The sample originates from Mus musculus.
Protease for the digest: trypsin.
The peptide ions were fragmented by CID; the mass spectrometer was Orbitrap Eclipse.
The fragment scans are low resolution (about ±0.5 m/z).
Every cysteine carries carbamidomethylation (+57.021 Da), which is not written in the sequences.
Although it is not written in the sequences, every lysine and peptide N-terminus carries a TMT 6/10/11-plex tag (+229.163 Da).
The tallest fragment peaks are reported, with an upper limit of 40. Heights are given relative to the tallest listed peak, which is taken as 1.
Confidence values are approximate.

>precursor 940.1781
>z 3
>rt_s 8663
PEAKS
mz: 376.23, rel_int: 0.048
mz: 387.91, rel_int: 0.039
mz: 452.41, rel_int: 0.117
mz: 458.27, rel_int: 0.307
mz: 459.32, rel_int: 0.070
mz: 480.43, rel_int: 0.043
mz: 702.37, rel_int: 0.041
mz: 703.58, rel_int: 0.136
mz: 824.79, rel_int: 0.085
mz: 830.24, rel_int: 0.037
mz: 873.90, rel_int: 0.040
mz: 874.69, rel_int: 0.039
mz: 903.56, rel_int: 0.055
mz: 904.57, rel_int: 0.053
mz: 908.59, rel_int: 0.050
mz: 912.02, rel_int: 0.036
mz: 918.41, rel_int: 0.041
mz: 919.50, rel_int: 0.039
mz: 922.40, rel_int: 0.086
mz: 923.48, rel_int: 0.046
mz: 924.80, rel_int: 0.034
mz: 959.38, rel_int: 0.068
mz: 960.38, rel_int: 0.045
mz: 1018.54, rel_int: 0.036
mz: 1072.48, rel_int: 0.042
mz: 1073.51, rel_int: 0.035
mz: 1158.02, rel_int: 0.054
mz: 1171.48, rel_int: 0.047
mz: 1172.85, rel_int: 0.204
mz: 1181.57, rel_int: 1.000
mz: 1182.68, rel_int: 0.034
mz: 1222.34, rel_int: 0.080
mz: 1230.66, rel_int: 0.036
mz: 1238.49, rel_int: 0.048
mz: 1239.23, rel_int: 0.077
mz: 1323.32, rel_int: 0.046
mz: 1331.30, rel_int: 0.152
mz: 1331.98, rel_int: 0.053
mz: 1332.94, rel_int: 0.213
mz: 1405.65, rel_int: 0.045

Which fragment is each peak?
376.23 = y1 | 387.91 = y4²⁺ | 452.41 = y5²⁺ | 458.27 = b2 | 459.32 = b2 isotope | 702.37 = b4 | 703.58 = y10²⁺ | 824.79 = y12²⁺ | 830.24 = b5 | 873.90 = y13²⁺ | 903.56 = y5 | 922.40 = y14-NH3²⁺ | 959.38 = b6 | 960.38 = b6 isotope | 1018.54 = y6 | 1072.48 = b7 | 1073.51 = b7 isotope | 1171.48 = b8 | 1181.57 = y18²⁺ | 1222.34 = b19²⁺ | 1238.49 = y19²⁺ | 1405.65 = y10

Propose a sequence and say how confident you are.
LDPFQELVLESNSVDELREK [0.99]

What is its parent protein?
Ubiquitin carboxyl-terminal hydrolase 47 (Usp47, Q8BY87), residues 1240 to 1259.

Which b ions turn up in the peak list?
b2, b4, b5, b6, b7, b8 and b19.

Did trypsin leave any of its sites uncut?
Yes, 1; the enzyme did not cut after R18.

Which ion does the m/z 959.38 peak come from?
Assignment for m/z 959.38: b6, i.e. the first 6 residues (LDPFQE), charge 1+.